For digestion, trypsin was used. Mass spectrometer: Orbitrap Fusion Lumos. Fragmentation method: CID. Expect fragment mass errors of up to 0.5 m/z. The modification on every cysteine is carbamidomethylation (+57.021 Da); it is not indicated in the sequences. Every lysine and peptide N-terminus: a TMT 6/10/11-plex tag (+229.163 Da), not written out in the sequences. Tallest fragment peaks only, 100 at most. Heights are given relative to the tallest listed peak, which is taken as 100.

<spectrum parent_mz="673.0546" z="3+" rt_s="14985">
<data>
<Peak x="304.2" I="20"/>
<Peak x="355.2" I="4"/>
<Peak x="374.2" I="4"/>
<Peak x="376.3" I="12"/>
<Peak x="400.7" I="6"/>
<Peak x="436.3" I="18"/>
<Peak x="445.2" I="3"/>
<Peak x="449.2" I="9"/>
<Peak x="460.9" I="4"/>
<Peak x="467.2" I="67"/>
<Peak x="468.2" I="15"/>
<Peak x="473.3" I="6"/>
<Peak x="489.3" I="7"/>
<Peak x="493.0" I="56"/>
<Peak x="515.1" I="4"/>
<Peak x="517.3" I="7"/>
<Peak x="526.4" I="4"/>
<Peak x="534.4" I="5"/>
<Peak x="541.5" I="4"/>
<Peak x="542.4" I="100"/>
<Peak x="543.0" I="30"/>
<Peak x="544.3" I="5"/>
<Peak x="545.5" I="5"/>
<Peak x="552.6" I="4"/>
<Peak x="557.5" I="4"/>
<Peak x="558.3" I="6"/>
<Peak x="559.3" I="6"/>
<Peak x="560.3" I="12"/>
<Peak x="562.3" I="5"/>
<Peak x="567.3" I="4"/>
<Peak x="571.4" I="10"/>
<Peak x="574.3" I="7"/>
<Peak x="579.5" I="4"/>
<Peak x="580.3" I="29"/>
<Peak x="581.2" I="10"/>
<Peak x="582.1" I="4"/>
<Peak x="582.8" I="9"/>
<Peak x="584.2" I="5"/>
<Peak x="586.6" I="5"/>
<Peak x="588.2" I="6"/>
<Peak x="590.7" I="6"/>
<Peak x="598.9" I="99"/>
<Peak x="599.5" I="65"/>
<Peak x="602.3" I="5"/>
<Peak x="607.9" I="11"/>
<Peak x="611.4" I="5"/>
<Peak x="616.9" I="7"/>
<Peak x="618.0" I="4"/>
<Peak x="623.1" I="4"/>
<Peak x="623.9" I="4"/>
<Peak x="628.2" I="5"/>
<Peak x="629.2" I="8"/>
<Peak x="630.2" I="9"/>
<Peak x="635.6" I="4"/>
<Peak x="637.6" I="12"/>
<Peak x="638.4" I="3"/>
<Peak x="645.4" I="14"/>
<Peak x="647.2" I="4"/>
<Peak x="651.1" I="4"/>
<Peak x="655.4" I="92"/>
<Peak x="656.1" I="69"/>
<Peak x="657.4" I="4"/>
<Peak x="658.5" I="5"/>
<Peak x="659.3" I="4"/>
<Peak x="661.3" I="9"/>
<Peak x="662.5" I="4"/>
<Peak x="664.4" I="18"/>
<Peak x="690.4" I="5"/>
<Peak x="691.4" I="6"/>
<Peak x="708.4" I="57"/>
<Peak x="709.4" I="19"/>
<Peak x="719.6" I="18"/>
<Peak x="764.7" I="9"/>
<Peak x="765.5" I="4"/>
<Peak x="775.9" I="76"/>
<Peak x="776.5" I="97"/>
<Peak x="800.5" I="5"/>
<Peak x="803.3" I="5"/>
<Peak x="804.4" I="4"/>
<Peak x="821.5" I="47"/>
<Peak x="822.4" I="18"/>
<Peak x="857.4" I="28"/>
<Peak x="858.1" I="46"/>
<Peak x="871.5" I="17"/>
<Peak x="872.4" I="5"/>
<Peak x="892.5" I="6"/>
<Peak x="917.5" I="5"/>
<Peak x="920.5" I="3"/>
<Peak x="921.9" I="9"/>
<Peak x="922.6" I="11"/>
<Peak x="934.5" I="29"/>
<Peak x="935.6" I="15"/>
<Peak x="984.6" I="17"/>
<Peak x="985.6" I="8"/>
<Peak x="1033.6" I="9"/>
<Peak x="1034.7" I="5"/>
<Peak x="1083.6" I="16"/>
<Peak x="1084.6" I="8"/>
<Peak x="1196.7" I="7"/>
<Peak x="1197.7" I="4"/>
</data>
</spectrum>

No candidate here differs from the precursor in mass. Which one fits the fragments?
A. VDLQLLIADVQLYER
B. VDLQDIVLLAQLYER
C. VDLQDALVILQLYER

C: VDLQDALVILQLYER. The b and y ion matches total 7 for A, 9 for B and 16 for C.

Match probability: 0.99
Fragment annotation: 304.2 (y2) | 467.2 (y3) | 580.3 (y4) | 708.4 (y5) | 821.5 (y6) | 934.5 (y7) | 1033.6 (y8) | 517.3 (y8^2) | 557.5 (b3) | 800.5 (b5) | 871.5 (b6) | 436.3 (b6^2) | 984.6 (b7) | 493.0 (b7^2) | 1083.6 (b8) | 542.4 (b8^2) | 1196.7 (b9) | 598.9 (b9^2) | 655.4 (b10^2) | 719.6 (b11^2) | 775.9 (b12^2) | 857.4 (b13^2) | 921.9 (b14^2) | 449.2 (y3-18) | 562.3 (y4-18) | 691.4 (y5-17) | 468.2 (y3 isotope) | 581.2 (y4 isotope) | 709.4 (y5 isotope) | 822.4 (y6 isotope) | 872.4 (b6 isotope) | 935.6 (y7 isotope) | 985.6 (b7 isotope) | 1034.7 (y8 isotope) | 1084.6 (b8 isotope) | 1197.7 (b9 isotope)